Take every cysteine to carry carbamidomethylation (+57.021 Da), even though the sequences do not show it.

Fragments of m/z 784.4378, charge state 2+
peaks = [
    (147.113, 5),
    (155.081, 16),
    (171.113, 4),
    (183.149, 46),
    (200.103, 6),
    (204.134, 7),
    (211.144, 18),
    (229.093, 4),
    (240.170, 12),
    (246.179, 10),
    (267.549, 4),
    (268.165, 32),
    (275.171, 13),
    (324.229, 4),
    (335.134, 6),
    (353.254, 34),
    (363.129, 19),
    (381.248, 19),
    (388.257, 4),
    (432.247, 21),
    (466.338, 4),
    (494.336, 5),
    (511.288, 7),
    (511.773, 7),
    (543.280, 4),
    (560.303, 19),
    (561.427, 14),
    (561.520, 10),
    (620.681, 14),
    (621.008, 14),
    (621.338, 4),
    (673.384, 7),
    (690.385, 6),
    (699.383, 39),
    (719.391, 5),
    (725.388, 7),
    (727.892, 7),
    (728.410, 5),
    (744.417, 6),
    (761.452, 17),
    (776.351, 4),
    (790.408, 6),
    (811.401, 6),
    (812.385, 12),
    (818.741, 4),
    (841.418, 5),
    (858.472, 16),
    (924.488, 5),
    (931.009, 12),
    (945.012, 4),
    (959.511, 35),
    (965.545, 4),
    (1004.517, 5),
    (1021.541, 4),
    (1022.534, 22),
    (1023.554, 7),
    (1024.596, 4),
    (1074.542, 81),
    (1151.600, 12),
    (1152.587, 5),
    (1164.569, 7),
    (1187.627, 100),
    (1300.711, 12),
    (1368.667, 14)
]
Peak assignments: 147.113 -> y1 +K, 246.179 -> y2 +V, 432.247 -> y4 +GE, 560.303 -> y5 +Q, 673.384 -> y6 +L, 744.417 -> y7 +A, 858.472 -> y8 +N, 959.511 -> y9 +T, 1074.542 -> y10 +D, 1187.627 -> y11 +L, 1300.711 -> y12 +I, 699.383 -> y13^2+ +P, 727.892 -> y14^2+ +G, 171.113 -> b2 +IG, 268.165 -> b3 +P, 381.248 -> b4 +I, 494.336 -> b5 +L, 543.280 -> y5-NH3, 690.385 -> y13-H2O^2+, 719.391 -> y14-NH3^2+, 240.170 -> a3, 353.254 -> a4, 466.338 -> a5, 155.081 -> internal GP, 183.149 -> internal PI-CO, 211.144 -> internal PI, 324.229 -> internal PIL
Assignment: IGPILDTNALQGEVK
Est. probability: 0.99
Also possible: none
Mods: none
Formula: C69H118N18O23
Calculated monoisotopic mass: 1566.8617 Da
Mass error: -0.4 ppm
Bond coverage: 13 of 14
Protein's organism: Homo sapiens
Order not fixed by the main ion series: G12-E13

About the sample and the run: Taxon: Homo sapiens. Conditions of this sample: strain: NB4; material: cells; medium: RPMI-1640; method: label-free nanoLC-MS/MS, Q Exactive, Top10 HCD. Proteins were cut into peptides with trypsin. Dissociation method: HCD.